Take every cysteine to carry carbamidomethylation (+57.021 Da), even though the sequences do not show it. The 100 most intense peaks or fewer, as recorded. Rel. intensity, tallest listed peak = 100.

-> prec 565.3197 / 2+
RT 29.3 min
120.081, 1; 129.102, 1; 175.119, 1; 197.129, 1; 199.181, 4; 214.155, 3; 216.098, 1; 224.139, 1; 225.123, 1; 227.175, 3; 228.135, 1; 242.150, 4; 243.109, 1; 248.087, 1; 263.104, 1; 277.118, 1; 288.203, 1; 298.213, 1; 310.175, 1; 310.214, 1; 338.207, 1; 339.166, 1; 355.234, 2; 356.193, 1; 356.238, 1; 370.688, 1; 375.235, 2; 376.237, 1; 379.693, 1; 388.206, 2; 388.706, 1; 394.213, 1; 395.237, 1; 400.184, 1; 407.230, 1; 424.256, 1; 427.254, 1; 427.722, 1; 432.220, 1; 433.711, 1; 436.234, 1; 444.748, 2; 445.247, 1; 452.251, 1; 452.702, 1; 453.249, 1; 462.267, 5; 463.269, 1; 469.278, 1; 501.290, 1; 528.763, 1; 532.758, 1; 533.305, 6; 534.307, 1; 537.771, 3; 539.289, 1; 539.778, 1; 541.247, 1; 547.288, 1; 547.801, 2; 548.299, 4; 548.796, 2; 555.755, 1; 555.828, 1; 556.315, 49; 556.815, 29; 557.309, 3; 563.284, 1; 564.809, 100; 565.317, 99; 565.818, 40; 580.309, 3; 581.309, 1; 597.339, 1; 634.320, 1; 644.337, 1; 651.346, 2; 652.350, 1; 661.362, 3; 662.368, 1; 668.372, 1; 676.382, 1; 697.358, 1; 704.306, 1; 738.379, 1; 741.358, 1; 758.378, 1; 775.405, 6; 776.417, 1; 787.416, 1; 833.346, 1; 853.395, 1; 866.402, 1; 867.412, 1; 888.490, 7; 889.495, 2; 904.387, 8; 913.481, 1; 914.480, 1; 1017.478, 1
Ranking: {"QLLNQASSLR": "near certain, 99%"}
Modifications: none
Monoisotopic mass: 1128.6251 Da
Mass error: -0.2 ppm
Matched intensity: 66%
Cleavages seen: 9 of 9
Observed mass: 1128.625 Da
Peak annotations: y1 (175.119) | internal LL-28 (199.181) | a2 (214.155) | b2-18 (224.139) | b2-17 (225.123) | internal LL (227.175) | internal LN (228.135) | b2 (242.150) | internal NQ (243.109) | y2 (288.203) | b3-17 (338.207) | b3 (355.234) | internal LNQ (356.193) | b3 M+1 (356.238) | y3 (375.235) | y3 M+1 (376.237) | y7-17^2 (379.693) | y7^2 (388.206) | y7^2 M+1 (388.706) | y8-17^2 (436.234) | y8^2 (444.748) | y8^2 M+1 (445.247) | b4-17 (452.251) | y4 (462.267) | y4 M+1 (463.269) | b4 (469.278) | y9^2 (501.290) | y5 (533.305) | y5 M+1 (534.307) | prec-18^2 (556.315) | prec-18^2 M+1 (556.815) | prec^2 (565.317) | prec^2 M+1 (565.818) | b5-17 (580.309) | b5-17 M+1 (581.309) | b5 (597.339) | y6-17 (644.337) | b6-17 (651.346) | b6-17 M+1 (652.350) | y6 (661.362) | y6 M+1 (662.368) | b6 (668.372) | b7-17 (738.379) | y7-17 (758.378) | y7 (775.405) | y8 (888.490) | y8 M+1 (889.495)

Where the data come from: Sample details: run type: standard. Peptides were fragmented with HCD. These are synthetic peptides, not a digest.